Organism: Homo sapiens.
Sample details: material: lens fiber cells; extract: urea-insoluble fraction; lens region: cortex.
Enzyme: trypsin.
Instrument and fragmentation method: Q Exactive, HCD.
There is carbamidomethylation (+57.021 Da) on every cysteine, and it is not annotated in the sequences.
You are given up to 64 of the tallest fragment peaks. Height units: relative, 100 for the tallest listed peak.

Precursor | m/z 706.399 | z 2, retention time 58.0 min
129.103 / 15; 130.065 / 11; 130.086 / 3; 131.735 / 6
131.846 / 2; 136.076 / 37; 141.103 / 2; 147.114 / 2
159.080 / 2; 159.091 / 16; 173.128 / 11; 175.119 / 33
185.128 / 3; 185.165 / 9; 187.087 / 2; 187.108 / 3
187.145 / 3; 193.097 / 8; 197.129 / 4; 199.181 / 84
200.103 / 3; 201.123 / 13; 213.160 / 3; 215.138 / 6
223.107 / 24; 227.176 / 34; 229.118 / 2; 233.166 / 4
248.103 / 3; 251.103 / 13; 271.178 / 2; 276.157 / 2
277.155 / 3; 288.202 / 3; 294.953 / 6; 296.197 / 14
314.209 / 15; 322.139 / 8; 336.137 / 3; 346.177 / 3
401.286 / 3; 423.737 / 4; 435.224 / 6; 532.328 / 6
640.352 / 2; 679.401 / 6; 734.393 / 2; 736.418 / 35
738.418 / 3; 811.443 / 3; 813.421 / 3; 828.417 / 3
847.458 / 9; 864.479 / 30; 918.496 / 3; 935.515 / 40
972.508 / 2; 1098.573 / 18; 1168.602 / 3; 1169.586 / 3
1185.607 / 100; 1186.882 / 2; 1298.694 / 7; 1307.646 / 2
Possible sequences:
1. IISYAQGFMLLR 0.99
Modifications: none | Backbone bonds with an ion: 11 of 11 | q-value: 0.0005 | Observed mass: 1410.783 Da | Residues whose order the peaks leave open: none
Assignments: 136.076: immonium Y, 173.128: internal-IS-CO, 175.119: y1, 199.181: a2, 200.103: internal-AQ, 201.123: internal-IS, 223.107: internal-SY-CO, 227.176: b2, 251.103: internal-SY, 271.178: y2-NH3, 288.202: y2, 296.197: b3-H2O, 314.209: b3, 322.139: internal-SYA, 336.137: internal-GFM, 401.286: y3, 435.224: internal-ISYA, 532.328: y4, 679.401: y5, 736.418: y6, 847.458: y7-NH3, 864.479: y7, 918.496: y8-NH3, 935.515: y8, 1098.573: y9, 1185.607: y10, 1298.694: y11